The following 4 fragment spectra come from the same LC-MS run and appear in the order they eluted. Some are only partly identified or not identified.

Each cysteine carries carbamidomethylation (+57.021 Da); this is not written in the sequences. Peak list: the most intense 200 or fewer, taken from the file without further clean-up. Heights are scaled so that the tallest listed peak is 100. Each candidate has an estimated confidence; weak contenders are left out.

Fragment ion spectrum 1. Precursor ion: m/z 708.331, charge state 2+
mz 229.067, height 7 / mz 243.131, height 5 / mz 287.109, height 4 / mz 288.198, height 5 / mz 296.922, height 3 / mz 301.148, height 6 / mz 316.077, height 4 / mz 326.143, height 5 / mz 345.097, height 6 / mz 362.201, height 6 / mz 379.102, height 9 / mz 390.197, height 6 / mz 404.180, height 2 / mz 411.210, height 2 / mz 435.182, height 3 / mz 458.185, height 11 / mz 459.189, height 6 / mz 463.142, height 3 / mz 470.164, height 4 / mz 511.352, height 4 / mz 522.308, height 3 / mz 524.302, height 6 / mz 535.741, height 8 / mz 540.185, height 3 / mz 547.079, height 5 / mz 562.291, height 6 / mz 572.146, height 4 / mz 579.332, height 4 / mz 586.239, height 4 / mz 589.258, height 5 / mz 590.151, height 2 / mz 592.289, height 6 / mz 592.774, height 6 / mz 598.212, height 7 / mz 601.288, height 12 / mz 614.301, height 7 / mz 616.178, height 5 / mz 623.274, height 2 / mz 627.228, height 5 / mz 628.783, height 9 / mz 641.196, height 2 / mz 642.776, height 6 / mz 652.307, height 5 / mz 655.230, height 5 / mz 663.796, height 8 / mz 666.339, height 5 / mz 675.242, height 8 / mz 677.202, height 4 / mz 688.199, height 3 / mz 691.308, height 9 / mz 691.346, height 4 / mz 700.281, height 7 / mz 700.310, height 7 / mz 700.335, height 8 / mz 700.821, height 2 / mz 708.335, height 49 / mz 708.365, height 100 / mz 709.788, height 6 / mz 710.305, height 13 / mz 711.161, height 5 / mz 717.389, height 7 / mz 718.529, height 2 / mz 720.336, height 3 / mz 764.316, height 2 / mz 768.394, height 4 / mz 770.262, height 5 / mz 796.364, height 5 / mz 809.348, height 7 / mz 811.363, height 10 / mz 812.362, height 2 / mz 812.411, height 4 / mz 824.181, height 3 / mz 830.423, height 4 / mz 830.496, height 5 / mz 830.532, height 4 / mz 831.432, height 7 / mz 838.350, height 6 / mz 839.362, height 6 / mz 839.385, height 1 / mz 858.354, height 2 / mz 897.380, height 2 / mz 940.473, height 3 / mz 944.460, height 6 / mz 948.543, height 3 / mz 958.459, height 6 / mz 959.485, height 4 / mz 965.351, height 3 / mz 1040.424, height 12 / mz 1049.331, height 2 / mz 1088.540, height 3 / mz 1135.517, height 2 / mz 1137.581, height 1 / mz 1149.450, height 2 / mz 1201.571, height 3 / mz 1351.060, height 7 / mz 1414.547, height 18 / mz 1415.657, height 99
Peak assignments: y2 at 288.198 | a3 at 301.148 | b4 at 458.185 | b4 M+1 at 459.189 | y8-NH3^2+ at 535.741 | y4-NH3 at 562.291 | y4 at 579.332 | b5 at 586.239 | y9-H2O^2+ at 592.289 | y9-NH3^2+ at 592.774 | y9^2+ at 601.288 | b6 at 700.281 | prec^2+ at 708.335 | y6 at 830.423 | y9 at 1201.571 | prec at 1415.657
Peptide call: VDNEQNHYQLR
Reliability: 50%

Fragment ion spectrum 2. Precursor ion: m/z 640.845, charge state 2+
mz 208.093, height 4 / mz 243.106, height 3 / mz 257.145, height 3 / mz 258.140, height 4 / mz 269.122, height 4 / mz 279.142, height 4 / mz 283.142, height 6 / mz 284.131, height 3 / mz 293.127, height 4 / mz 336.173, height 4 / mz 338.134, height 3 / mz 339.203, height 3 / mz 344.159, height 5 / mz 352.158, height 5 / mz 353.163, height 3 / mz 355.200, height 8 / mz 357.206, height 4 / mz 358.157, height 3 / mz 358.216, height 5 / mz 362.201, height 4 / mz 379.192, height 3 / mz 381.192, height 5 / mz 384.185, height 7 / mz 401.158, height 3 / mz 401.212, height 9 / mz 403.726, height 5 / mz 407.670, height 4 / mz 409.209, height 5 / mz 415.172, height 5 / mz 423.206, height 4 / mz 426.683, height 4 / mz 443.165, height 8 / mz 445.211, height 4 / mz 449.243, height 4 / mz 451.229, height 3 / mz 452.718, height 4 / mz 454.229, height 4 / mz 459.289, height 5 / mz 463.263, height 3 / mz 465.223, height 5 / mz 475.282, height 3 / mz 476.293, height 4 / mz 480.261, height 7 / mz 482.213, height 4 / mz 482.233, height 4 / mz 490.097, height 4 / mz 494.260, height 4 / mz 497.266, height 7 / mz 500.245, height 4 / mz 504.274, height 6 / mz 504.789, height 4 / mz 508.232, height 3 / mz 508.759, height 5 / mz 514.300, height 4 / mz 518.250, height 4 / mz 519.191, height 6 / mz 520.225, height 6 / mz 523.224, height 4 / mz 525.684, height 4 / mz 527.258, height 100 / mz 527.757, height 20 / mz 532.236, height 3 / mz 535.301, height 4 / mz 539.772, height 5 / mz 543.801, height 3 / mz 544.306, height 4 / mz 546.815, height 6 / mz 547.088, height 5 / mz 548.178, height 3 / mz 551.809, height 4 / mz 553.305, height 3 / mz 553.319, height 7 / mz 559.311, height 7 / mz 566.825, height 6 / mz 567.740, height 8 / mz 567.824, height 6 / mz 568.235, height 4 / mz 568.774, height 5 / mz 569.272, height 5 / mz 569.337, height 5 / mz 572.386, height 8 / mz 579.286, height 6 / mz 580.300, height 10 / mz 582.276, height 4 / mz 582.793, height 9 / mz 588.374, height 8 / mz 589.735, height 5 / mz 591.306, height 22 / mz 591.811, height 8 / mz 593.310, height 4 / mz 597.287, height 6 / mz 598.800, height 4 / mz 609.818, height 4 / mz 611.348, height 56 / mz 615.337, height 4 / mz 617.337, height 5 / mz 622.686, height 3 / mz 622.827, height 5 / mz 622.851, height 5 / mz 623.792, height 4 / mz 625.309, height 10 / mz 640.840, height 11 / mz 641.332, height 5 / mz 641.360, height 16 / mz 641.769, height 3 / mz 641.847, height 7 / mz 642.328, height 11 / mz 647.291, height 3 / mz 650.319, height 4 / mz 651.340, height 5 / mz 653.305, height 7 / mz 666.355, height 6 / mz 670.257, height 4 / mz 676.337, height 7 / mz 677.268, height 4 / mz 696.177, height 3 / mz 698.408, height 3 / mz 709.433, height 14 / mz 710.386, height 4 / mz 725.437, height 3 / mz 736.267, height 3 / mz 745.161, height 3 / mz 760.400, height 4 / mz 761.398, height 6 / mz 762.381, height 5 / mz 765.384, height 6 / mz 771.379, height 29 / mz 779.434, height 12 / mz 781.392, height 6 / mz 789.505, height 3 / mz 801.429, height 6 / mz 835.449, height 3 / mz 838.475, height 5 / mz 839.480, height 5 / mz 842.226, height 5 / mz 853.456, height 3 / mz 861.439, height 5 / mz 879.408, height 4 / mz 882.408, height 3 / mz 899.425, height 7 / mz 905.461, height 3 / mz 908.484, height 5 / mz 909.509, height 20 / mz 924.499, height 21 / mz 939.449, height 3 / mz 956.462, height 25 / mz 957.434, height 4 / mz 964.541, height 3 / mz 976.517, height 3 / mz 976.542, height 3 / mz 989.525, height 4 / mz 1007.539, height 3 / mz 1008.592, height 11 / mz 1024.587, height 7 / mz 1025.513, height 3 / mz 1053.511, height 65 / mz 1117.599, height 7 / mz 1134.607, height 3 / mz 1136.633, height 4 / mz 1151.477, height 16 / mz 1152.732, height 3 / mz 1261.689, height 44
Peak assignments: y3-NH3 at 384.185 | y3 at 401.212 | int(PGQC) at 443.165 | b9-H2O^2+ at 480.261 | y4-NH3 at 497.266 | y4 at 514.300 | y9-H2O^2+ at 518.250 | y9^2+ at 527.258 | y9^2+ M+1 at 527.757 | y10-NH3^2+ at 582.793 | y10^2+ at 591.306 | y10^2+ M+1 at 591.811 | y5 at 611.348 | prec^2+ at 640.840 | b6-NH3 at 653.305 | y6 at 771.379 | y7-NH3 at 882.408 | y8 at 956.462 | y9 at 1053.511
Peptide call: VKPGQCPLPER
Reliability: 95%
Calculated monoisotopic mass: 1279.6707 Da; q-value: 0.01; Protein match: Cell wall protein IFF6-like (LOC113050316, A0A6P6KAH8)

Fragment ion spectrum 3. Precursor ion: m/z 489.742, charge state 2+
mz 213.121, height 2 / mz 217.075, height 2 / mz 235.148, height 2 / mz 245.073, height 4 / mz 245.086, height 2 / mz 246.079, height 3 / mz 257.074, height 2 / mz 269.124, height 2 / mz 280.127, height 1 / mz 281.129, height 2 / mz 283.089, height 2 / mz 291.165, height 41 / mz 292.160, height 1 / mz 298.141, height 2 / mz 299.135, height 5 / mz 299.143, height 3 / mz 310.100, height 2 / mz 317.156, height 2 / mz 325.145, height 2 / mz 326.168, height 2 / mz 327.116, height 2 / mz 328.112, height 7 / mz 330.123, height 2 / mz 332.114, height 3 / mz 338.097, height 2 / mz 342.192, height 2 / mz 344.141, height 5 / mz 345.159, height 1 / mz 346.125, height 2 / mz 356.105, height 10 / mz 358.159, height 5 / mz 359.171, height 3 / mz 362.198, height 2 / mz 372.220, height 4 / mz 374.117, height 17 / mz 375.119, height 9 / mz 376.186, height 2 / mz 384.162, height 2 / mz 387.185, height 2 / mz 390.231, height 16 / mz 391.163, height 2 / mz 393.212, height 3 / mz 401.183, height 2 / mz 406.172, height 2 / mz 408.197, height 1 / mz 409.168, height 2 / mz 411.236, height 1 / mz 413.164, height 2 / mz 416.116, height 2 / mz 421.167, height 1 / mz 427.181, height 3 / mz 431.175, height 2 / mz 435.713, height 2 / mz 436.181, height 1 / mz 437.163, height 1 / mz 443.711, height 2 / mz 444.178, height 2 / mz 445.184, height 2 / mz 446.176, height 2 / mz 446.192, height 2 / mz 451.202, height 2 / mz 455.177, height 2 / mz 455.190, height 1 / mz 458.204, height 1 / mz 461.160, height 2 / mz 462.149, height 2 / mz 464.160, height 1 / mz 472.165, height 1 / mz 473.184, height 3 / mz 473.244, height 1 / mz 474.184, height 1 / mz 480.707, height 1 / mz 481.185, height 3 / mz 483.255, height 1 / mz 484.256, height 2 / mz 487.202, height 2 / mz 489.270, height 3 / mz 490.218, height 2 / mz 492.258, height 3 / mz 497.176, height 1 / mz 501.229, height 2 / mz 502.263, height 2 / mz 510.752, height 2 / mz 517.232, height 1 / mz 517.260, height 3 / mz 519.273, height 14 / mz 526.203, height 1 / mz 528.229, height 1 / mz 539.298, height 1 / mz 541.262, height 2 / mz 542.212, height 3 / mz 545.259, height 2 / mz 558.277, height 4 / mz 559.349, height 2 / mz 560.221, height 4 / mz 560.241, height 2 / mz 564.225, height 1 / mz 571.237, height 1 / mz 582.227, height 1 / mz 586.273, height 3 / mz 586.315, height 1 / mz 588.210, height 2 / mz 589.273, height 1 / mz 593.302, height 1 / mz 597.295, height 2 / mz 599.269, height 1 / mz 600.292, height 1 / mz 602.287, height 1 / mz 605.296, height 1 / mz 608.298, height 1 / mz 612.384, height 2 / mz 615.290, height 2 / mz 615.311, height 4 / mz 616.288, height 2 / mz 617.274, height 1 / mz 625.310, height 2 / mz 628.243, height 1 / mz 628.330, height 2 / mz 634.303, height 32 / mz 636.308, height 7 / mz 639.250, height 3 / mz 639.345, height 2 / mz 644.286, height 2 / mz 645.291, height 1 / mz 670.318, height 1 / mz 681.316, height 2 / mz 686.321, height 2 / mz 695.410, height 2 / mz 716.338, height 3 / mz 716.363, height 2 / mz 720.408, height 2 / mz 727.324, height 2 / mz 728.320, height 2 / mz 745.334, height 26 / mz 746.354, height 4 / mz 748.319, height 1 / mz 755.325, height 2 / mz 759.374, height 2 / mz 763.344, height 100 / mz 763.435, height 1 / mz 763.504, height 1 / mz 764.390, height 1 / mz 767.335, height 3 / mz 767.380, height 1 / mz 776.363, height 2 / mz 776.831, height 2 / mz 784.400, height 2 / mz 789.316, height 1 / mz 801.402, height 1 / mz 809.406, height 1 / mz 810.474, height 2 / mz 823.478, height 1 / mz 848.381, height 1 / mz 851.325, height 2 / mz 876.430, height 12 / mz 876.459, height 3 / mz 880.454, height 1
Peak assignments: y3 at 291.165 | b3-H2O at 326.168 | int(DEV) at 344.141 | int(EDE-H2O) at 356.105 | int(IED) at 358.159 | y4-H2O at 372.220 | int(EDE) at 374.117 | int(EDE) M+1 at 375.119 | y4 at 390.231 | int(DEVS) at 431.175 | int(EDEV) at 473.184 | int(EDEV) M+1 at 474.184 | int(IEDE) at 487.202 | y5 at 519.273 | y6-H2O at 616.288 | y6-NH3 at 617.274 | y6 at 634.303 | y7-H2O at 745.334 | y7 at 763.344 | y8 at 876.430
Peptide call: TIEDEVSGK at M+1
Reliability: 90%
Calculated monoisotopic mass: 976.4713 Da

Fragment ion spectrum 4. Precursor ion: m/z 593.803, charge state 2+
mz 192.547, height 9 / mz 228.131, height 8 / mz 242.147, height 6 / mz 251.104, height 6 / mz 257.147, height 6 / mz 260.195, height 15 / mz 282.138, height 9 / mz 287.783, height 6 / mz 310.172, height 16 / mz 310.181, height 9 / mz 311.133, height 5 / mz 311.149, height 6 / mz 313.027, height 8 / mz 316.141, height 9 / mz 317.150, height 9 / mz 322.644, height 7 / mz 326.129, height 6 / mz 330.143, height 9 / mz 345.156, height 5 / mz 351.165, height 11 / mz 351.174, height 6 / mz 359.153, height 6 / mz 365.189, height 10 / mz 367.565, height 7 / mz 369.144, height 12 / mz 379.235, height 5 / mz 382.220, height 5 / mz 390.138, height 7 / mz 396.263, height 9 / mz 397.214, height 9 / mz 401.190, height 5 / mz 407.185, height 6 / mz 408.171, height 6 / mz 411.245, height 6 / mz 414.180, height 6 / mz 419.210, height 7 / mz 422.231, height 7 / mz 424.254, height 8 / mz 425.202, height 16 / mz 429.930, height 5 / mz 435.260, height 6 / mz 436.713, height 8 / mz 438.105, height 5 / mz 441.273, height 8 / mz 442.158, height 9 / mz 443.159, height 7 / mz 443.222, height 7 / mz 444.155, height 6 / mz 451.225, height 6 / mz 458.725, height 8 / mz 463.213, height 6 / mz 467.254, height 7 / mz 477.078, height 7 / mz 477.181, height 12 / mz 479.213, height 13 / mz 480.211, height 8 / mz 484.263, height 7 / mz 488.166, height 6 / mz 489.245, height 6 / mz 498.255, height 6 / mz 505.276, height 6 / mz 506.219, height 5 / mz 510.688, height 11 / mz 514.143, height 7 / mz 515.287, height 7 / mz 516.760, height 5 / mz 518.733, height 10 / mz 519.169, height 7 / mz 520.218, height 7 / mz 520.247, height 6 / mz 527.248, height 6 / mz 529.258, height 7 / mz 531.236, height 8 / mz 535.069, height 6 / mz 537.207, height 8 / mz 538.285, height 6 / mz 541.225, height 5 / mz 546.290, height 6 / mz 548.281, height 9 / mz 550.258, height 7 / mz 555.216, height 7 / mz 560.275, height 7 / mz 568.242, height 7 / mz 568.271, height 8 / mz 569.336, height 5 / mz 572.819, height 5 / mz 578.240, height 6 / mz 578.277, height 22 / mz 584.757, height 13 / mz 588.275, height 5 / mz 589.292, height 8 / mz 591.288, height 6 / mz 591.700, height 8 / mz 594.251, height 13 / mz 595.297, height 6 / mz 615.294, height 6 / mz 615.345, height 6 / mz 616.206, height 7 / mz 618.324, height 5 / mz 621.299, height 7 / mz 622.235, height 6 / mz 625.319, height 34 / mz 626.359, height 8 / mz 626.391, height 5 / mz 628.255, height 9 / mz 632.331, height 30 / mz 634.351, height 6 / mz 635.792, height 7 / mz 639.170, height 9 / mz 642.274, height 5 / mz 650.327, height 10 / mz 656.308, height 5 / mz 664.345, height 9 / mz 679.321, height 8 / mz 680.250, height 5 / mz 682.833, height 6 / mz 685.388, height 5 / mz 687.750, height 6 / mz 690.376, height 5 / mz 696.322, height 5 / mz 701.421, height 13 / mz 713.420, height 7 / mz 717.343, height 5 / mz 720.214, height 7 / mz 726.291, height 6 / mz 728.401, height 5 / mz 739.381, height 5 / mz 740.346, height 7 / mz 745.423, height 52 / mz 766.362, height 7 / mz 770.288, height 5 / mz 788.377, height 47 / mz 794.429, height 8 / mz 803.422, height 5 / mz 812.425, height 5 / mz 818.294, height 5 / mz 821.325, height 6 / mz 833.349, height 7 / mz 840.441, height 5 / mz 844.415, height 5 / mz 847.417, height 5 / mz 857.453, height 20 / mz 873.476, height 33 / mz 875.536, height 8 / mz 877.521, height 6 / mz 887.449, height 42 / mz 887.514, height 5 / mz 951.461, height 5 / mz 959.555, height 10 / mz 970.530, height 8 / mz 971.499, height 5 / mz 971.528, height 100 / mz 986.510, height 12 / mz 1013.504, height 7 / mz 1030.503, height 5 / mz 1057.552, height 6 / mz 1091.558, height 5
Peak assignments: y2 at 310.172 | y3-H2O at 407.185 | y3-NH3 at 408.171 | y3 at 425.202 | y4 at 538.285 | y5 at 625.319 | y6 at 788.377 | y7 at 887.449 | y8 at 986.510 | y9 at 1057.552
Peptide call: EAVVYSIDYK
Reliability: 99%
Calculated monoisotopic mass: 1185.5918 Da; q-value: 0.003
Likely interfering peptide: TLPQIQESIR (2+), giving y5 at 632.331 | y6 at 745.423 | y7 at 873.476 | y8 at 970.530

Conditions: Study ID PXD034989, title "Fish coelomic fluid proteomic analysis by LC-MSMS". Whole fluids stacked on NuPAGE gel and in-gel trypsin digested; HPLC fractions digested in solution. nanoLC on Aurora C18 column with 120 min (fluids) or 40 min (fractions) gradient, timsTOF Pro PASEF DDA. Cleaved with trypsin. The experiment used timsTOF Pro as its mass spectrometer.